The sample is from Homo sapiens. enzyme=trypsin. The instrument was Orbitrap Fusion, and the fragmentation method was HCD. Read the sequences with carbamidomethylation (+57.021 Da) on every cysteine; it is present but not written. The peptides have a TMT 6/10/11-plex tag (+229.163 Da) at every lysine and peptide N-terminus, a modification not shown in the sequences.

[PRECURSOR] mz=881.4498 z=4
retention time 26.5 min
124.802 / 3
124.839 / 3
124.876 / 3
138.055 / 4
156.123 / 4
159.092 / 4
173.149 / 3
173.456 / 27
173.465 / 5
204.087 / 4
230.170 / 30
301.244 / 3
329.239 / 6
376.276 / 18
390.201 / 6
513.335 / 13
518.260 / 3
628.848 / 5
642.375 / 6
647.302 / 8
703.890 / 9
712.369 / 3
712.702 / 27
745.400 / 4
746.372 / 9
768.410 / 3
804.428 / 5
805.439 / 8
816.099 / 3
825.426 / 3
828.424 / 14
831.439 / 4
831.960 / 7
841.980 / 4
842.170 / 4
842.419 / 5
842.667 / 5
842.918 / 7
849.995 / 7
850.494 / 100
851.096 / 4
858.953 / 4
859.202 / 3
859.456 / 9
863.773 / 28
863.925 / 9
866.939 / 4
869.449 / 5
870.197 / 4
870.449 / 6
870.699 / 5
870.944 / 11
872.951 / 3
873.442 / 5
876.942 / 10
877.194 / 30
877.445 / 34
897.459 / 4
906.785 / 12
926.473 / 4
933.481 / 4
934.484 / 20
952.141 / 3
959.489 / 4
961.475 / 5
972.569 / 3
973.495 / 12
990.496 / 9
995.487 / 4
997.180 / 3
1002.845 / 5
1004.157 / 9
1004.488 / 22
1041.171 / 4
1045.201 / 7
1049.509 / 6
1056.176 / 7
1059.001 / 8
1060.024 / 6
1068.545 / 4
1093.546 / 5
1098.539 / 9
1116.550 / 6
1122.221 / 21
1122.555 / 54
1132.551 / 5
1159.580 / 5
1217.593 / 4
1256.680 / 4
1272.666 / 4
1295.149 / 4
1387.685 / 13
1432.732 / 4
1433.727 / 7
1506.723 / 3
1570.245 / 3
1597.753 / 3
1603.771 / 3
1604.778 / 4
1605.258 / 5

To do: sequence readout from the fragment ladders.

Neutral precursor mass: 3521.770 Da, from m/z 881.4498 at charge 4+.

y ions read from the C-terminal end; the starting point is water plus a proton (19.018):
y1 376.276: +357.258 = K(+229.16)
y2 513.335: +137.059 = H
y3 642.375: +129.040 = E
y4 805.439: +163.064 = Y
y5 934.484: +129.045 = E
y6 1049.509: +115.025 = D
MH+ exceeds the last y ion by 2473.27, corresponding to a stretch of undetermined residues

The b ladder begins at 1.007 (a proton) and is read from the N-terminus:
b1 390.201: +389.194 = C(+57.02) with the terminal +229.16
b2 518.260: +128.059 = Q
b3 647.302: +129.042 = E
b4 746.372: +99.070 = V
b5 859.456: +113.084 = L/I
b6 973.495: +114.039 = N
b7 1159.580: +186.085 = W
b8 1272.666: +113.086 = L/I
b9 1387.685: +115.019 = D

The complement of y 1049.509 lies 1086.59 from b 1387.685: a stretch of undetermined residues

Partial sequence: CQEVLNWLD[1086.59]DEYEHK. Read L as L or I.

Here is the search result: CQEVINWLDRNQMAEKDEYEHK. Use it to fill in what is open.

RNQMAEK(tmt) weighs 1086.581, for the gap of 1086.59.
The whole peptide comes to 3521.764 Da, against 3521.770 measured.

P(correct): 99%
Ions assigned: 376.276 y1, 513.335 y2, 642.375 y3, 805.439 y4, 934.484 y5, 1049.509 y6, 703.890 y7++, 768.410 y8++, 869.449 y10++, 933.481 y11++, 990.496 y12++, 1068.545 y13++, 712.702 y13+++, 926.473 y18+++, 959.489 y19+++, 1045.201 y21+++, 390.201 b1, 518.260 b2, 647.302 b3, 746.372 b4, 859.456 b5, 973.495 b6, 1159.580 b7, 1272.666 b8, 1387.685 b9, 1059.001 b15++, 825.426 b16+++, 1295.149 b17++, 863.773 b17+++, 906.785 b18+++, 1004.157 b20+++, 1060.024 y13-NH3++, 842.419 b5-NH3, 876.942 prec-H2O++++, 877.194 prec-NH3++++, 159.092 Imm-W, 230.170 intact tag, 877.445 prec-NH3++++ isotope, 1004.488 b20+++ isotope